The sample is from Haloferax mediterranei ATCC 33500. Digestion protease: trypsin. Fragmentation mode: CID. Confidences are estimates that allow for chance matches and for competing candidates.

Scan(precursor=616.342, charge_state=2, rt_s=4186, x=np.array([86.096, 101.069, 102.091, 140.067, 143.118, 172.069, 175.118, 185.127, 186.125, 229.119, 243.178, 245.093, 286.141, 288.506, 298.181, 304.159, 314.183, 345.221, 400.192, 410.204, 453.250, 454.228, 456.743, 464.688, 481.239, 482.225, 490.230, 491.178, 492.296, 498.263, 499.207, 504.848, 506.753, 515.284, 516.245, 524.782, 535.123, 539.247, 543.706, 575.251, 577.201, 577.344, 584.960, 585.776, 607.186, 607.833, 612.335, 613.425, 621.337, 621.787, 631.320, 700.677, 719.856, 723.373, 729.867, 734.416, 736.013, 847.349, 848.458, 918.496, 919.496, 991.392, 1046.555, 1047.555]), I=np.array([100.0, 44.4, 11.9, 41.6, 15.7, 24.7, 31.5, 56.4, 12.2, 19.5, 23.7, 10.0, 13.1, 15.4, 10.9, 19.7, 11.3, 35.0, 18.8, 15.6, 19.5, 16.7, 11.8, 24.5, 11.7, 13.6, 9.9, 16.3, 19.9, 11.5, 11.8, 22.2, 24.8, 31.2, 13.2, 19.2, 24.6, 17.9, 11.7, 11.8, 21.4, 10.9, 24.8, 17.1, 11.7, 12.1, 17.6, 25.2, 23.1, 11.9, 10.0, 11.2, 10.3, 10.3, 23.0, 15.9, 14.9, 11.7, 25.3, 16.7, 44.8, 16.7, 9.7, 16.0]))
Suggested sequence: ALQANIQ[+0.9840]FLGR (high, 99%)
PTMs: deamidation on Q7; Elemental formula: C55H90N16O16; Monoisotopic mass: 1230.6721 Da; Explained intensity: 36%; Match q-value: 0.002; Protein: Protein translocase subunit SecY (secY, I3R7N6); Location: 300-310; Protein's organism: Haloferax mediterranei; Precursor neutral mass: 1230.669 Da
Fragment ions: 86.096 -> imm. L/I, 185.127 -> b2, 919.496 -> y8, 101.069 -> imm. Q, 345.221 -> y3, 175.118 -> y1, 848.458 -> y7, 621.337 -> y5, 492.296 -> y4, 1047.555 -> y9, 734.416 -> y6, 607.833 -> p-NH3++, 481.239 -> b5-NH3, 498.263 -> b5, 723.373 -> b7-NH3